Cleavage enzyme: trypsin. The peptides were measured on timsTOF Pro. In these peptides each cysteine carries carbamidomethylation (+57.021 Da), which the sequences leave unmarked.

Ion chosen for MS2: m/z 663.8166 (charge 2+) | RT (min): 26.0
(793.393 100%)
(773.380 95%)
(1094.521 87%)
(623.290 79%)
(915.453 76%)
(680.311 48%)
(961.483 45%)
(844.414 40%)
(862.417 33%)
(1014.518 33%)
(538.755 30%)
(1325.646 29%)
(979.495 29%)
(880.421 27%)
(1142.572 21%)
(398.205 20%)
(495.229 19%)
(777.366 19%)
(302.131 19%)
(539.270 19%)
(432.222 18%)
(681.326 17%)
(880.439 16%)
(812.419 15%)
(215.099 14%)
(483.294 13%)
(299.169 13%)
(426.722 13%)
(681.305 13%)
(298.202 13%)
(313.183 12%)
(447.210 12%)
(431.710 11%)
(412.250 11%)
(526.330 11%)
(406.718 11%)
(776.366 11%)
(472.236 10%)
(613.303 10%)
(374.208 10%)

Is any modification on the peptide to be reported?
Modifications to report: none.

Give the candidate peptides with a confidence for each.
HVGSNGAGLSVDVD
P(correct): 99%
Competing matches: none close

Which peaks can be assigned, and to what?
215.099 is y2-H2O | 299.169 is GAGL internal | 431.710 is b10-H2O²⁺ | 447.210 is y4 | 495.229 is b5 | 538.755 is b12-H2O²⁺ | 623.290 is b7 | 680.311 is b8 | 776.366 is b9-NH3 | 793.393 is b9 | 862.417 is b10-H2O | 880.421 is b10 | 961.483 is b11-H2O | 979.495 is b11 | 1094.521 is b12

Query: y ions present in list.
y4.

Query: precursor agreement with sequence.
Computed m/z 663.8179, giving -1.9 ppm error.

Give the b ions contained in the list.
b5, b7, b8, b9, b10, b11 and b12.

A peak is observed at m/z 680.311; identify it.
The peak at m/z 680.311 comes from b8, that is, the first 8 residues (HVGSNGAG), charge 1+.